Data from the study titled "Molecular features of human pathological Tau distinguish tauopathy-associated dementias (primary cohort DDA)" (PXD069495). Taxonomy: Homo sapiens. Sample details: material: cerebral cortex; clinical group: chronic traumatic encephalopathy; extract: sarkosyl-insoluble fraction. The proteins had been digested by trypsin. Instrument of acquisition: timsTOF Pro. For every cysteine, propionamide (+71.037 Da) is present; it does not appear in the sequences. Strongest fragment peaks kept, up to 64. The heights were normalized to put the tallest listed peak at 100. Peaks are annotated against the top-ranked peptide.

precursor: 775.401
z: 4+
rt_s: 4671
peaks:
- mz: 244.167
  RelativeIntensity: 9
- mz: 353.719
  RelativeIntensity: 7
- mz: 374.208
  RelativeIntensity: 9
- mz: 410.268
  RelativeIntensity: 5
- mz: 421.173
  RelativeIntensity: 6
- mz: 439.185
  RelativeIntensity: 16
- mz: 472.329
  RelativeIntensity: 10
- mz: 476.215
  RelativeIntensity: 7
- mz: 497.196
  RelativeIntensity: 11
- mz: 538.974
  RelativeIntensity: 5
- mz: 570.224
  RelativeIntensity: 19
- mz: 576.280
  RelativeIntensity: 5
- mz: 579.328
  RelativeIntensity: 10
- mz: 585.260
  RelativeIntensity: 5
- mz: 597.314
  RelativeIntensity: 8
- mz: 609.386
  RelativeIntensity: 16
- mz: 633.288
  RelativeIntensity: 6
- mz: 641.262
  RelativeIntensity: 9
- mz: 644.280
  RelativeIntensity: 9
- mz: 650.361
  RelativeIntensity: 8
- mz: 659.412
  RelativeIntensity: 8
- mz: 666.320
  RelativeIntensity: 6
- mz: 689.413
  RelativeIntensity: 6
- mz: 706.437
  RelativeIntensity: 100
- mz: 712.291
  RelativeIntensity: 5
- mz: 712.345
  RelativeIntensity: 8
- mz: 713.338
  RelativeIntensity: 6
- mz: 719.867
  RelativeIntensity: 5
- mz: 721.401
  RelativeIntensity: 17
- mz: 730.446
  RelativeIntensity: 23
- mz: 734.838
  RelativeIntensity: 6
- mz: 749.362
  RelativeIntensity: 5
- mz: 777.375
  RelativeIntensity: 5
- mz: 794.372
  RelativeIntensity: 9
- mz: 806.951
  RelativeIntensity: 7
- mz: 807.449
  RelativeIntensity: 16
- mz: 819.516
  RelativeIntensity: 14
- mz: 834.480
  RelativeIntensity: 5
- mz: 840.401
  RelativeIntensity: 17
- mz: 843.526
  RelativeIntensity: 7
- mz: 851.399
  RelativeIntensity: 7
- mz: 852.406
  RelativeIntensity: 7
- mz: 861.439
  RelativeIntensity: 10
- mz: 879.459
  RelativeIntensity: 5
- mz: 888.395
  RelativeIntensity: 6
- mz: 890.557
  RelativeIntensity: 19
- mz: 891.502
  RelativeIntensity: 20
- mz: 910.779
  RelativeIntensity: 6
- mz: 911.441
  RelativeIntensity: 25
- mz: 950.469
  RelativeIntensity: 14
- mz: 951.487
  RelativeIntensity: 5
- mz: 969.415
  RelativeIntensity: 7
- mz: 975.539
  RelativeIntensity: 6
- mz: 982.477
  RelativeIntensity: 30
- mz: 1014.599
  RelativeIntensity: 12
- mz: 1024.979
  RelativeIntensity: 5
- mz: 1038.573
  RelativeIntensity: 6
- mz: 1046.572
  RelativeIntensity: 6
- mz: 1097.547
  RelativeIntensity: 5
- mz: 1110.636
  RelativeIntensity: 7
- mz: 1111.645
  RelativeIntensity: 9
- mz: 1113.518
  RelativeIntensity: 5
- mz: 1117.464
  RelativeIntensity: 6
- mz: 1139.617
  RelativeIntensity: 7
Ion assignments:
y4 472.329
y5 +H 609.386
y6 +P 706.437
y6++ 353.719
y7 +L 819.516
y7++ 410.268
y8 +A 890.557
y10 +GY 1110.636
y14++ 806.951
y17++ +HTV 975.539
b6 633.288
y6-NH3 689.413
b15-H2O++ 734.838
a3 244.167
int(PIY) 374.208
int(EGYA) 421.173
y10 isotope 1111.645
Proposed sequence: TGIVM[Oxidation]DSGDGVTHTVPIYEGYALPHAILR
Conf.: high
Could also be: none
Elemental formula: C138H216N36O43S; Explained intensity: 35%; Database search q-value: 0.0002; Neutral mass: 3097.575 Da